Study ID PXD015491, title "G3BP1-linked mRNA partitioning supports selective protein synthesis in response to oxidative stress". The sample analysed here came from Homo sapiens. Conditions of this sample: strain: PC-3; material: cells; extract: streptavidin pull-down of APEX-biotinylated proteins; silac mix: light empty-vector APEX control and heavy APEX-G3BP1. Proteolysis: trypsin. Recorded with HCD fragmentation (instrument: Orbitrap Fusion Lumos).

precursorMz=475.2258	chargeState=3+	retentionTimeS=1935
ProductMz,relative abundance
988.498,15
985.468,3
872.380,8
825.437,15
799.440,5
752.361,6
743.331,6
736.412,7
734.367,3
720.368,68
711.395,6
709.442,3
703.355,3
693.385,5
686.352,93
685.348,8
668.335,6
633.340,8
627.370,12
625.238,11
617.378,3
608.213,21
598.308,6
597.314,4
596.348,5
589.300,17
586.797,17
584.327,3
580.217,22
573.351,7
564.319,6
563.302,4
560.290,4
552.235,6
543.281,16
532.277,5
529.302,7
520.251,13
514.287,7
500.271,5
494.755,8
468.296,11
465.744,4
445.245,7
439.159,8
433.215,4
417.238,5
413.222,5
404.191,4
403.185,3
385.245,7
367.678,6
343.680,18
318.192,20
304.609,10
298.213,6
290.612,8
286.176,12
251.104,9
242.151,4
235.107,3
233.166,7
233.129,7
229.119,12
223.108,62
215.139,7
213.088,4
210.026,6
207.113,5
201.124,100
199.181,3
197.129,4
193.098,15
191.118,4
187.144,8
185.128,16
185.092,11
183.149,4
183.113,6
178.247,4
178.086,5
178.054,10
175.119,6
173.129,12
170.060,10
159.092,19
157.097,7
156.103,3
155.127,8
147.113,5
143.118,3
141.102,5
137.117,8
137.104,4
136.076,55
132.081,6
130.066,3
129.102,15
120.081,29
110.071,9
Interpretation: WGDEHIPGSPYR[Label:13C(6)15N(4)]
Confidence: 99%
Other contenders: -
Calculated mass: 1422.6556 Da; Error: -0.0 ppm; Matched intensity: 24%; Cleavages seen: 6 of 11; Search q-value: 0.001; Protein: Filamin-A (FLNA, P21333); Location: 2632-2643; Organism: Homo sapiens; Order not fixed by the main ion series: W1-H5, P10-Y11
Ions assigned: y(1) 185.13, y(3) 445.25, y(4) 532.28, y(5) 589.30, y(6) 686.35, y(6)^2+ 343.68, y(7) 799.44, b(5) 625.24, y(6)-H2O 668.34, int(GDEH) 439.16, immonium H 110.07, immonium Y 136.08, immonium W 159.09